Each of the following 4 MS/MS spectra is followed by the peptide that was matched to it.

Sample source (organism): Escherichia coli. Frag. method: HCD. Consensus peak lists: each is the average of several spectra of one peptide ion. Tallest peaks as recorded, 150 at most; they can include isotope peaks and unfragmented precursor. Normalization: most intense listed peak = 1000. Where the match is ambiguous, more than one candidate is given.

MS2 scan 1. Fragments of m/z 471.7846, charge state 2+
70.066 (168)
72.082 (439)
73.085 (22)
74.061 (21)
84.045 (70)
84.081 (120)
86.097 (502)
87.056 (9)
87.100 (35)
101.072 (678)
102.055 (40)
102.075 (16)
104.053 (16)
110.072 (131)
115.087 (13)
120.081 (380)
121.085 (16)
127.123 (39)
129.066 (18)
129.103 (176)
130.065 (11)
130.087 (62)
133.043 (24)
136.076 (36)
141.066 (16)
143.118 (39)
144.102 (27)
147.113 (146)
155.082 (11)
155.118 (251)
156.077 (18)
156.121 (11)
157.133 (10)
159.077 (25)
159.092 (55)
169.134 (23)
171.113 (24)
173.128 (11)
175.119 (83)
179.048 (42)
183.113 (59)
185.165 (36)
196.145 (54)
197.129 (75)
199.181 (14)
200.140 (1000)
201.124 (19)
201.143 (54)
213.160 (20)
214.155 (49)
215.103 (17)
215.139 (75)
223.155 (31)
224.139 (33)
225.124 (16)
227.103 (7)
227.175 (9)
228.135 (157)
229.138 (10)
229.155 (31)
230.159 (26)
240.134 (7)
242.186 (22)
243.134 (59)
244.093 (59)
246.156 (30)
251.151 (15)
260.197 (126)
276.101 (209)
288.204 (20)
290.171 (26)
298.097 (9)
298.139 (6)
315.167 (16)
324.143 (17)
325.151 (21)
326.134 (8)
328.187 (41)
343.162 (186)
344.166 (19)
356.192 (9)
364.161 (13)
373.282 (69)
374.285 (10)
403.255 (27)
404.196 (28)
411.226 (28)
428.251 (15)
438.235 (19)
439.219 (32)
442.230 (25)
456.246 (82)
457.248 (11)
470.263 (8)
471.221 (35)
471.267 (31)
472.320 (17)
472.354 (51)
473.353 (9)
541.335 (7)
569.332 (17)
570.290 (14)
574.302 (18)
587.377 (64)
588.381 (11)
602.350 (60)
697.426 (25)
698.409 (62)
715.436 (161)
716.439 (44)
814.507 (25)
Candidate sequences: {"[Carbamidomethyl]-AVQDVILK": "very high"}
Formula: C42H75N11O13 | Source protein: Bifunctional aldehyde-alcohol dehydrogenase AdhE (adhE, P0A9Q7) | Residues: 281-288 | Order taken from the database: D4-V5
Fragment annotation: 72.082 [V immonium] | 73.085 [V immonium isotope] | 84.045 [Q-NH3 immonium] | 84.081 [K-NH3 immonium] | 86.097 [L/I immonium] | 87.100 [L/I immonium isotope] | 101.072 [a1+] | 102.075 [a1+ isotope] | 129.066 [b1+] | 129.103 [y1-H2O+] | 130.087 [y1-NH3+] | 147.113 [y1+] | 185.165 [VI-CO internal] | 199.181 [IL-CO internal] | 200.140 [a2+] | 201.143 [a2+ isotope] | 213.160 [VI internal] | 215.103 [DV internal] | 227.175 [IL internal] | 228.135 [b2+] | 229.138 [b2+ isotope] | 242.186 [y2-H2O+] | 244.093 [QD internal] | 260.197 [y2+] | 328.187 [DVI internal] | 343.162 [VQD internal] | 344.166 [VQD internal isotope] | 356.192 [b3+] | 373.282 [y3+] | 374.285 [y3+ isotope] | 442.230 [VQDV internal] | 456.246 [QDVI internal] | 457.248 [QDVI internal isotope] | 570.290 [b5+] | 587.377 [y5+] | 588.381 [y5+ isotope] | 697.426 [y6-H2O+] | 698.409 [y6-NH3+] | 715.436 [y6+] | 716.439 [y6+ isotope] | 814.507 [y7+]

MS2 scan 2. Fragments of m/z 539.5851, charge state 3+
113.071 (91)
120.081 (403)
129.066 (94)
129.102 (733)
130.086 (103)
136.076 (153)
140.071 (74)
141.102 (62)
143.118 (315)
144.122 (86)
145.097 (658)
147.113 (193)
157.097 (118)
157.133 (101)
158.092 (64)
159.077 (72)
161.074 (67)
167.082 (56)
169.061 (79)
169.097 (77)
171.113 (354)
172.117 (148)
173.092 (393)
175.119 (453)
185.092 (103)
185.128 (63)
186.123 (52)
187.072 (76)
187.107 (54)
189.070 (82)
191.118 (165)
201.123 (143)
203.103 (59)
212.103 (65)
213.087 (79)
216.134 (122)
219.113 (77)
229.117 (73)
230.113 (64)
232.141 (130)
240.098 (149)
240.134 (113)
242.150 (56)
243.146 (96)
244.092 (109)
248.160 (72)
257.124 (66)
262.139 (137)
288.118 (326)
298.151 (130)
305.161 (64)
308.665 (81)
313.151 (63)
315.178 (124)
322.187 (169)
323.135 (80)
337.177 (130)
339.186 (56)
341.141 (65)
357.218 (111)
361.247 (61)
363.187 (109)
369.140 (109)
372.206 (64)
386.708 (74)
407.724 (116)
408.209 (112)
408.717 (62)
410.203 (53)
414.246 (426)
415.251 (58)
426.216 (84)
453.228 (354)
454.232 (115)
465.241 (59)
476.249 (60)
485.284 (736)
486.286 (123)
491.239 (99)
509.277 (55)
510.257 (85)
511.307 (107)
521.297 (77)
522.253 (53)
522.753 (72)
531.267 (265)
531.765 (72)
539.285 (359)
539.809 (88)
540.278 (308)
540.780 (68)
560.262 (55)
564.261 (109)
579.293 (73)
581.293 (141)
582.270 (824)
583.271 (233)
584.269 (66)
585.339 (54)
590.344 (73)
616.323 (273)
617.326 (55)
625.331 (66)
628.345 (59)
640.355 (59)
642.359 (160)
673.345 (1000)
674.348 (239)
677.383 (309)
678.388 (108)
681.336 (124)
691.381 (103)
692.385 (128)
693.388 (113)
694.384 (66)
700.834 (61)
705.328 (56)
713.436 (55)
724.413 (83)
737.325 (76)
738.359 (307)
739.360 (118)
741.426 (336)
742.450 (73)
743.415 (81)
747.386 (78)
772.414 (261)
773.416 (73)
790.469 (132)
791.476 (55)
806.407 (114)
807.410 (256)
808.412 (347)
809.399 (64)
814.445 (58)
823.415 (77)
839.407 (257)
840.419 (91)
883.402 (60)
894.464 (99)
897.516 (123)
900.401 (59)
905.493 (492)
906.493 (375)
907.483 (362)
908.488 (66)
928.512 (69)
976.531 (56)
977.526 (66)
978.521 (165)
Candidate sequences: {"ETQKSTCTGVEMFR": "very high"}
Formula: C66H109N19O24S2 | Order taken from the database: E1-C7
Fragment annotation: 120.081 [F immonium] | 158.092 [y1-NH3+] | 175.119 [y1+] | 203.103 [a2+] | 213.087 [b2-H2O+] | 305.161 [y2-NH3+] | 322.187 [y2+] | 453.228 [y3+] | 454.232 [y3+ isotope] | 564.261 [y4-H2O+] | 582.270 [y4+] | 583.271 [y4+ isotope] | 584.269 [y4+ 2nd isotope] | 681.336 [y5+] | 738.359 [y6+] | 739.360 [y6+ isotope] | 839.407 [y7+] | 840.419 [y7+ isotope]

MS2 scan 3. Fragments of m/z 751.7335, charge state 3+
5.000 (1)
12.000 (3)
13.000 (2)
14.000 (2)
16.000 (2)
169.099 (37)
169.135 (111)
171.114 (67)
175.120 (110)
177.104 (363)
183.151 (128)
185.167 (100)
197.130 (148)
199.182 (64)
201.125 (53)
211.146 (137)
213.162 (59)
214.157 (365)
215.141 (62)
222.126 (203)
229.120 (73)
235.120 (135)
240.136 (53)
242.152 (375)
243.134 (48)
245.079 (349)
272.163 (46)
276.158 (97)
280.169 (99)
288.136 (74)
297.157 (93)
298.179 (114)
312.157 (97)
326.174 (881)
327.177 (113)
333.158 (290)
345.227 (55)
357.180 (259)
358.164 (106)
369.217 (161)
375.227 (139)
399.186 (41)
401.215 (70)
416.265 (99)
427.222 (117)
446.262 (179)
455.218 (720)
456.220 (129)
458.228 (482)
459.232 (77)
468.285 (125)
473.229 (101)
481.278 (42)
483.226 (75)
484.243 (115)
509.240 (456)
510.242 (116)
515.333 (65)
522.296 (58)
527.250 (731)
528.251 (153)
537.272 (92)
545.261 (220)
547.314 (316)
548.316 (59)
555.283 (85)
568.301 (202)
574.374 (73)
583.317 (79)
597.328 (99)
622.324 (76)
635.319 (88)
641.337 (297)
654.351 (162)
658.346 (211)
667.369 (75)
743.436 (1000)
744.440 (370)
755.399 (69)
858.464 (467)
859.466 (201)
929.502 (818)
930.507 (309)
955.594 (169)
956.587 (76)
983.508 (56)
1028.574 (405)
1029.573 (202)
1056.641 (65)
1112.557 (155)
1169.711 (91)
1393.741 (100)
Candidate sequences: {"[Carbamidomethyl]-IADTSLPLDELVADPVTAVEK": "very high"}
Formula: C99H165N23O36 | Source protein: Bifunctional protein PutA (putA, P09546) | Residues: 570-590 | Order taken from the database: L8-D9, P15-V16, E20-K21
Fragment annotation: 169.135 [PV-CO internal] | 171.114 [b1+] | 183.151 [LP-CO internal] | 185.167 [LV-CO internal] | 197.130 [PV internal] | 201.125 [SL internal] | 211.146 [LP internal] | 213.162 [LV internal] | 214.157 [a2+] | 215.141 [EL-CO internal] | 229.120 [LD internal] | 242.152 [b2+] | 243.134 [EL internal] | 245.079 [DE internal] | 272.163 [VTA internal] | 276.158 [y2+] | 280.169 [SLP-H2O internal] | 298.179 [SLP internal] | 312.157 [DPV internal] | 326.174 [PLD internal] | 327.177 [PLD internal isotope] | 357.180 [b3+] | 358.164 [LDE internal] | 369.217 [PVTA internal] | 375.227 [y3+] | 446.262 [y4+] | 455.218 [PLDE internal] | 456.220 [PLDE internal isotope] | 458.228 [b4+] | 459.232 [b4+ isotope] | 468.285 [PVTAV internal] | 527.250 [b5-H2O+] | 528.251 [b5-H2O+ isotope] | 545.261 [b5+] | 547.314 [y5+] | 548.316 [y5+ isotope] | 568.301 [PLDEL internal] | 597.328 [PVTAVE internal] | 658.346 [b6+] | 667.369 [PLDELV internal] | 743.436 [y7+] | 744.440 [y7+ isotope] | 755.399 [b7+] | 858.464 [y8+] | 859.466 [y8+ isotope] | 929.502 [y9+] | 930.507 [y9+ isotope] | 983.508 [b9+] | 1028.574 [y10+] | 1029.573 [y10+ isotope] | 1112.557 [b10+]

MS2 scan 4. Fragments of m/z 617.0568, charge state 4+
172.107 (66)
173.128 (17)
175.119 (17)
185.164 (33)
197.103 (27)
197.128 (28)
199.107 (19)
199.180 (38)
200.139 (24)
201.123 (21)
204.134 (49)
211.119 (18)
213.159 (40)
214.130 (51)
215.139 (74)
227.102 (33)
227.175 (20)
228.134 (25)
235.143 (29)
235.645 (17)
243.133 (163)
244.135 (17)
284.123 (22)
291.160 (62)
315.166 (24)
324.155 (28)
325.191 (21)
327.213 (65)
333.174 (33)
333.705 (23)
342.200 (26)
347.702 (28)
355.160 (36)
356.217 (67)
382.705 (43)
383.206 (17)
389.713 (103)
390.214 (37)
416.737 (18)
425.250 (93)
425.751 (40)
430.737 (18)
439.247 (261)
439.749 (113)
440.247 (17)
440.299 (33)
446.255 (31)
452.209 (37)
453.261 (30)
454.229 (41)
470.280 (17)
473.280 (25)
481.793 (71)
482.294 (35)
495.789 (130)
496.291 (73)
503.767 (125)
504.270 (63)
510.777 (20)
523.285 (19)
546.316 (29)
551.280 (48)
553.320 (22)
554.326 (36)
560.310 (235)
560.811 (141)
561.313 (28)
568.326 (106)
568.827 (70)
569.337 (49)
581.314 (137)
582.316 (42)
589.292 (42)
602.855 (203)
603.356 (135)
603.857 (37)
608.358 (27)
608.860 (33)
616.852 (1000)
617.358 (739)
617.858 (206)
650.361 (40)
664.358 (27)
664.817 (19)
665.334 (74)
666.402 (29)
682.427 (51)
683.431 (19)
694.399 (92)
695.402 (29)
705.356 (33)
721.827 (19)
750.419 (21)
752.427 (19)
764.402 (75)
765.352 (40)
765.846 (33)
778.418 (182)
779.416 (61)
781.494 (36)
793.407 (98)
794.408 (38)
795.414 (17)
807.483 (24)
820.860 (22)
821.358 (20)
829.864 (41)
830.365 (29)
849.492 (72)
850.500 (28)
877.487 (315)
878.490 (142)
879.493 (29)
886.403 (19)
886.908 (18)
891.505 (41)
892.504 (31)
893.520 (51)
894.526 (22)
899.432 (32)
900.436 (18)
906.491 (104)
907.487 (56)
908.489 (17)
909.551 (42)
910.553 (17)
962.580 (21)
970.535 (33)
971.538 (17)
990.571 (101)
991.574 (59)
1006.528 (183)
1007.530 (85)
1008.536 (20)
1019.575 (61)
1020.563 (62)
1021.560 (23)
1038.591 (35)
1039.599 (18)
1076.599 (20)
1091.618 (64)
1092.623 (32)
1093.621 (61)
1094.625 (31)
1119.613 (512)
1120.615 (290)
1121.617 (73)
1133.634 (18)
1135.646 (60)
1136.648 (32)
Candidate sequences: {"ARPQQILESDAEDIH[Carbamidomethyl]SWVEGK": "high"}
Formula: C106H165N31O37 | Source protein: Argininosuccinate lyase (argH, P11447) | Residues: 71-91 | Order taken from the database: A1-P3, D10-I14, S16-V18, G20-K21
Fragment annotation: 204.134 [y2+] | 211.119 [b2-NH3+] | 291.160 [b5++] | 315.166 [y3-H2O+] | 325.191 [b3+] | 333.174 [y3+] | 347.702 [b6++] | 453.261 [b4+] | 503.767 [b9-NH3++] | 504.270 [b9-NH3++ isotope] | 553.320 [a5+] | 581.314 [b5+] | 582.316 [b5+ isotope] | 666.402 [a6+] | 694.399 [b6+] | 695.402 [b6+ isotope] | 705.356 [y6+] | 721.827 [y12++] | 765.352 [y13++] | 765.846 [y13++ isotope] | 807.483 [b7+] | 820.860 [y14-H2O++] | 821.358 [y14-H2O++ isotope] | 829.864 [y14++] | 830.365 [y14++ isotope] | 886.403 [y15++] | 886.908 [y15++ isotope] | 899.432 [y7+] | 900.436 [y7+ isotope] | 1006.528 [b9-NH3+] | 1007.530 [b9-NH3+ isotope] | 1008.536 [b9-NH3+ 2nd isotope]